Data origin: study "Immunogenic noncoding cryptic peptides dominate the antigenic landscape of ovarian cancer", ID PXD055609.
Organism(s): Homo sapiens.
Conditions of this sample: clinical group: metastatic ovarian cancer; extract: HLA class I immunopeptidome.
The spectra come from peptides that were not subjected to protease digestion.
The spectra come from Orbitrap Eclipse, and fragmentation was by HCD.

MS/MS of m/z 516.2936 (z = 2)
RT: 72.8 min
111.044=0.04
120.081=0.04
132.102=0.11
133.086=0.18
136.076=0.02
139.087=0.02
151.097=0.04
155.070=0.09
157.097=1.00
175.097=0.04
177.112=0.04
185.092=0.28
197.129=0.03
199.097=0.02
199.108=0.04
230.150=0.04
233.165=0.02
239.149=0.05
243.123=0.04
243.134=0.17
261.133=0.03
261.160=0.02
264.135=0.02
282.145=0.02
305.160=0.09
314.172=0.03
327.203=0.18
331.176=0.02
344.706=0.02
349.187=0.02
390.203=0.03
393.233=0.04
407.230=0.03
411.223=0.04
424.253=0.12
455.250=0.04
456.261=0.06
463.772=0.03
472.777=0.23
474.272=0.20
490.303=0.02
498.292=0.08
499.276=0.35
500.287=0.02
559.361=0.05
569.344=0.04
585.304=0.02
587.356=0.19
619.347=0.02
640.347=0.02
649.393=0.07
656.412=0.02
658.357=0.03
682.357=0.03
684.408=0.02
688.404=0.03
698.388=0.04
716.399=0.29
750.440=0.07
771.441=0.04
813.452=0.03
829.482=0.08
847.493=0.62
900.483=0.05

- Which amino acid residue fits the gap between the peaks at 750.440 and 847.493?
  The gap equals 97.053 and corresponds to proline (P), which has a residue mass of 97.053.

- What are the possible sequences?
  SPPTKFLEL [99%]

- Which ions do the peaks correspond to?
  132.102 -> y1, 649.393 -> y5, 750.440 -> y6, 847.493 -> y7, 424.253 -> y7++, 472.777 -> y8++, 185.092 -> b2, 282.145 -> b3, 658.357 -> b6, 771.441 -> b7, 900.483 -> b8, 243.134 -> y2-H2O, 829.482 -> y7-H2O, 463.772 -> y8-H2O++, 264.135 -> b3-H2O, 640.347 -> b6-H2O, 157.097 -> a2, 199.108 -> internal PT, 230.150 -> internal TK, 233.165 -> internal FL-CO, 261.160 -> internal FL, 327.203 -> internal PTK, 390.203 -> internal FLE, 474.272 -> internal PTKF, 490.303 -> internal TKFL, 587.356 -> internal PTKFL, 684.408 -> internal PPTKFL, 716.399 -> internal PTKFLE, 120.081 -> immonium F

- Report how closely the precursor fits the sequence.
  m/z calculated: 516.2922. Resulting error: +2.7 ppm.

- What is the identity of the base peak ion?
  It is a2 at m/z 157.097: the first 2 residues (SP), charge 1+, minus CO.

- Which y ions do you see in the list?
  y1, y5, y6, y7 and y8.

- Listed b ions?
  b2, b3, b6, b7 and b8.